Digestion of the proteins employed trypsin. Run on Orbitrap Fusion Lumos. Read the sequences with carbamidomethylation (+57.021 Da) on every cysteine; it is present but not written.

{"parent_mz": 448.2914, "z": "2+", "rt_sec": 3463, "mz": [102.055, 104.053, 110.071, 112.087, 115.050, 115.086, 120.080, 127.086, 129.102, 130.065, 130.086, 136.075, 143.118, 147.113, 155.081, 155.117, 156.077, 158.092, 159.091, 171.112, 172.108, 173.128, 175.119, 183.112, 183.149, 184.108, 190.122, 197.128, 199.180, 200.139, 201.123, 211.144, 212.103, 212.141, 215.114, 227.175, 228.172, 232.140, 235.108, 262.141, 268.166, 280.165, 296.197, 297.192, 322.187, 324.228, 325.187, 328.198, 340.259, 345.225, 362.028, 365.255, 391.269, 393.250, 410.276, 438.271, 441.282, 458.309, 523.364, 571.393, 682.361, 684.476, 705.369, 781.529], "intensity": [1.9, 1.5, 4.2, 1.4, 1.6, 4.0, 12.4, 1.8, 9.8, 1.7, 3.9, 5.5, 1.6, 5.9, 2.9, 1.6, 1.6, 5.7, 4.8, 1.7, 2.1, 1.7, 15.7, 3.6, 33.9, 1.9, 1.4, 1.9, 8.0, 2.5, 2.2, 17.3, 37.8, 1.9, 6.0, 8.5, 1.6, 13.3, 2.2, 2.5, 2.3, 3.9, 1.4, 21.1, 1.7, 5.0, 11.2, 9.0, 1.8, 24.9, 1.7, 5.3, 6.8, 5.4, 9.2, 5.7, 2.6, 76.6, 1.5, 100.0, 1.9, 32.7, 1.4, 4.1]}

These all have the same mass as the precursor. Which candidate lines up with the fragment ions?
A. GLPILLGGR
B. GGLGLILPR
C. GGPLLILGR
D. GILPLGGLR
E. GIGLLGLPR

The peptide is GGPLLILGR (C).

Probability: 99%
Labelled peaks: 175.12 (y1) | 232.14 (y2) | 345.23 (y3) | 458.31 (y4) | 571.39 (y5) | 684.48 (y6) | 781.53 (y7) | 391.27 (y7^2+) | 115.05 (b2) | 212.10 (b3) | 325.19 (b4) | 438.27 (b5) | 158.09 (y1-NH3) | 215.11 (y2-NH3) | 328.20 (y3-NH3) | 441.28 (y4-NH3) | 184.11 (a3) | 297.19 (a4) | 410.28 (a5) | 127.09 (int. GP-CO) | 143.12 (int. LG-CO) | 155.08 (int. GP) | 171.11 (int. LG) | 183.15 (int. PL-CO) | 199.18 (int. LL-CO) | 211.14 (int. PL) | 227.18 (int. LL) | 268.17 (int. GPL) | 324.23 (int. PLL) | 340.26 (int. LLI) | 112.09 (imm. R-NH3)